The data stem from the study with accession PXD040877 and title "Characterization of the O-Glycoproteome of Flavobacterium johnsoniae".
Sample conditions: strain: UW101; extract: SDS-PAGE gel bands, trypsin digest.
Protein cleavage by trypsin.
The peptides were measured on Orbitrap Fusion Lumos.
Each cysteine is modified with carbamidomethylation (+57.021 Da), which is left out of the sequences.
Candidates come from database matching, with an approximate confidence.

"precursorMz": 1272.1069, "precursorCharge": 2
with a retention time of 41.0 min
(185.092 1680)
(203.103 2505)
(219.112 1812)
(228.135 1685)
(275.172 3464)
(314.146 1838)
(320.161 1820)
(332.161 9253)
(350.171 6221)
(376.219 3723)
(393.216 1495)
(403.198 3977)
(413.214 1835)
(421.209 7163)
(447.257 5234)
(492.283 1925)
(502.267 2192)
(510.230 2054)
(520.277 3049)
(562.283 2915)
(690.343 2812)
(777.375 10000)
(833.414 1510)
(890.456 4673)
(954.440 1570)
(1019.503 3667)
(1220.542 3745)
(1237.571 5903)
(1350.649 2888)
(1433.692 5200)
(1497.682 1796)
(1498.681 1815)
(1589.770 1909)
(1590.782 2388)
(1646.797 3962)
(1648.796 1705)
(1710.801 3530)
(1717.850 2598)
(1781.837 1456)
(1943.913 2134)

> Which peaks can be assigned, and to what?
b2-H2O (185.092) | b2 (203.103) | int. FA (219.112) | int. VQ (228.135) | y3 (275.172) | int. QNA (314.146) | int. TFA (320.161) | b3-H2O (332.161) | b3 (350.171) | y4 (376.219) | a4 (393.216) | b4-H2O (403.198) | int. AVQN (413.214) | b4 (421.209) | y5 (447.257) | a5 (492.283) | b5-H2O (502.267) | b5 (520.277) | y6 (562.283) | y7 (690.343) | y8 (777.375) | b8 (833.414) | y9 (890.456) | y10 (1019.503) | y11-NH3 (1220.542) | y11 (1237.571) | y12 (1350.649) | y13-CH4SO (1433.692) | y13 (1497.682) | y13 isotope (1498.681) | b15-CH4SO (1589.770) | b15-CH4SO isotope (1590.782) | y16-CH4SO (1646.797) | y16 (1710.801) | y17-CH4SO (1717.850) | y17 (1781.837)

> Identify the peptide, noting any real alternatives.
{"TTFAVQNAGGVM(+15.99)IW(+31.99)ELSQDATGAK": 0.90}

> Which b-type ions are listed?
b2, b3, b4, b5 and b8.